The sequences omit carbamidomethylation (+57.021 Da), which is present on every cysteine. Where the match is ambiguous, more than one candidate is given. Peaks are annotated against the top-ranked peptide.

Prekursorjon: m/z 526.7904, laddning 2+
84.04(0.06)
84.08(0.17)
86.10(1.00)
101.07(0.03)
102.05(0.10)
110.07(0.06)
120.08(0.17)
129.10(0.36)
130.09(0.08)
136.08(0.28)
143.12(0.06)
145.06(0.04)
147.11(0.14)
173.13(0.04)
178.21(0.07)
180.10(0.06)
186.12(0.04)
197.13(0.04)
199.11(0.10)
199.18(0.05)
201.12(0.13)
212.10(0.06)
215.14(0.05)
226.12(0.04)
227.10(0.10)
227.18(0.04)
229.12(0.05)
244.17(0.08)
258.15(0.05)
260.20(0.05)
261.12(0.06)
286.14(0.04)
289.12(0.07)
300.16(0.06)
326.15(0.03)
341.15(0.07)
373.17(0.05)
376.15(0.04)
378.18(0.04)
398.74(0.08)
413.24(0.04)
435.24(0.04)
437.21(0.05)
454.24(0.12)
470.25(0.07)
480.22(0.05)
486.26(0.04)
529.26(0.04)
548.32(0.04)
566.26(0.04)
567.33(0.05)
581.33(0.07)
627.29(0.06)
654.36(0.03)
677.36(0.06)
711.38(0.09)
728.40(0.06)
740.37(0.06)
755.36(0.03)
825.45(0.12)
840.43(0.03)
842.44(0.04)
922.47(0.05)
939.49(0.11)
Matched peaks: nothing assigned
Match: no reliable match
Measured neutral mass: 1051.566 Da

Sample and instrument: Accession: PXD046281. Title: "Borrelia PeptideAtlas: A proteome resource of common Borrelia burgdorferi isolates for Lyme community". The sample material stems from Borreliella burgdorferi. Conditions of this sample: run type: fraction series; strain: B31-5A4; extract: total proteome, high pH reversed-phase fractionation; fraction: fraction 6.